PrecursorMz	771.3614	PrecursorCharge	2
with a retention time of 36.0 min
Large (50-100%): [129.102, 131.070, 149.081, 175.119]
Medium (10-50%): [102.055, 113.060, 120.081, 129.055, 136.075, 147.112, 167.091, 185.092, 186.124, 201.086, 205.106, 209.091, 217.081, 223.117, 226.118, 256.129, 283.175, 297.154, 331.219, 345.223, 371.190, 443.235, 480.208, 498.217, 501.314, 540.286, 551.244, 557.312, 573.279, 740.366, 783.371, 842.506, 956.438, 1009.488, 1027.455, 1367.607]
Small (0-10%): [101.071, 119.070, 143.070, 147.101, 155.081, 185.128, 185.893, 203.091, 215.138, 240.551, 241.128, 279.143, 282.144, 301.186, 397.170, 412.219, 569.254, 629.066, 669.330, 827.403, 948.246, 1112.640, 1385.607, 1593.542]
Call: [-17.0265]-QGLDTASEAEPERR
ID confidence: 99%
Mods: cyclisation to pyroglutamate on the N-terminus; Molecular formula: C62H100N20O26; Precursor mass error: -2.3 ppm; Bonds covered: 7 of 13; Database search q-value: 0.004; Protein match: Protein FAM83H (Fam83h, Q148V8); Organism: Mus musculus; Neutral mass: 1540.708 Da
Annotated peaks: 175.119 [y1]; 557.312 [y4]; 573.279 [y10 2+]; 331.219 [y2]; 551.244 [b6-H2O]; 498.217 [b5]; 540.286 [y4-NH3]; 443.235 [y3-NH3]; 480.208 [b5-H2O]; 956.438 [y8-NH3]; 102.055 [E immonium]; 1367.607 [b13]; 740.366 [y6-NH3]; 397.170 [b4]; 101.071 [Q immonium]; 669.330 [y5-NH3]; 569.254 [b6]; 282.144 [b3]

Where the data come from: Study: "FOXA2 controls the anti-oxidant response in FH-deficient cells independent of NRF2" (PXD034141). Sample origin: Mus musculus. Proteins were proteolysed with trypsin. Spectra were acquired by HCD fragmentation; the instrument was Q Exactive HF.